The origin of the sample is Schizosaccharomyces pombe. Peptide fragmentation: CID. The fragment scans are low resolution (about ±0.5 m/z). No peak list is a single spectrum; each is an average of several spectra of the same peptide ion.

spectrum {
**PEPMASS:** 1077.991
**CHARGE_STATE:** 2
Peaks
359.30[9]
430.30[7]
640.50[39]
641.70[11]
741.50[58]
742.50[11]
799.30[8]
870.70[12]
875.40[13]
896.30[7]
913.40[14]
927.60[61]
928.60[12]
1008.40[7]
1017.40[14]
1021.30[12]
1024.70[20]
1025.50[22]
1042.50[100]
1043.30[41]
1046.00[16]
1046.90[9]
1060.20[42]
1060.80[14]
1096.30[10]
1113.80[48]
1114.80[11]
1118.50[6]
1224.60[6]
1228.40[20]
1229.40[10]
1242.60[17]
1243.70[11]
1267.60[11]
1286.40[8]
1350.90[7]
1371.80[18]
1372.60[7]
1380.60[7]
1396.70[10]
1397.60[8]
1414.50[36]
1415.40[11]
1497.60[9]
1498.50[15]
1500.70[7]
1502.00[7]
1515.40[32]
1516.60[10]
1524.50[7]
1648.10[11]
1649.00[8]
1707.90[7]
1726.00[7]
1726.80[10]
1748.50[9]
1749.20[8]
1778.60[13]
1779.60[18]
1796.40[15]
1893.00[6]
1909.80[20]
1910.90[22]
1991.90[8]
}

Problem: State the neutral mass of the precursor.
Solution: The neutral mass is 2153.967 Da, from (m/z − 1.00728) × 2.

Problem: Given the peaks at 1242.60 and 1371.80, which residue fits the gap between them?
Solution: The gap amounts to 129.20; the matching residue is glutamate (E) at residue mass 129.04.

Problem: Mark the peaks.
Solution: 359.30 -> y3+, 430.30 -> y4+, 640.50 -> y6+, 741.50 -> y7+, 870.70 -> y8+, 927.60 -> y9+, 1042.50 -> y10+, 1113.80 -> y11+, 1242.60 -> y12+, 1371.80 -> y13+, 1500.70 -> y14+, 875.40 -> y16++, 1021.30 -> y18++, 913.40 -> b7+, 1228.40 -> b10+, 1414.50 -> b12+, 1515.40 -> b13+, 1909.80 -> b17+, 1224.60 -> y12-H2O+, 896.30 -> b7-NH3+, 1096.30 -> b9-NH3+, 1267.60 -> b11-H2O+, 1497.60 -> b13-H2O+, 1498.50 -> b13-NH3+, 1707.90 -> b15-H2O+, 1778.60 -> b16-H2O+, 1779.60 -> b16-NH3+, 1893.00 -> b17-NH3+, 1991.90 -> b18-NH3+, 1025.50 -> b8-NH3+ or y10-NH3+, 742.50 -> y7+ isotope, 928.60 -> y9+ isotope, 1043.30 -> y10+ isotope, 1114.80 -> y11+ isotope, 1229.40 -> b10+ isotope, 1243.70 -> y12+ isotope, 1415.40 -> b12+ isotope, 1516.60 -> b13+ isotope, 1910.90 -> b17+ isotope

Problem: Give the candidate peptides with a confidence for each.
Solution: NYETM[+15.9949]EEEADGETPLAIVK (0.99)

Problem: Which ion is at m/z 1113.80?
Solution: What appears at m/z 1113.80 is y11+, namely the last 11 residues (ADGETPLAIVK), charge 1+.

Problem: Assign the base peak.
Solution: The m/z 1042.50 peak is y10+, meaning the last 10 residues (DGETPLAIVK), charge 1+.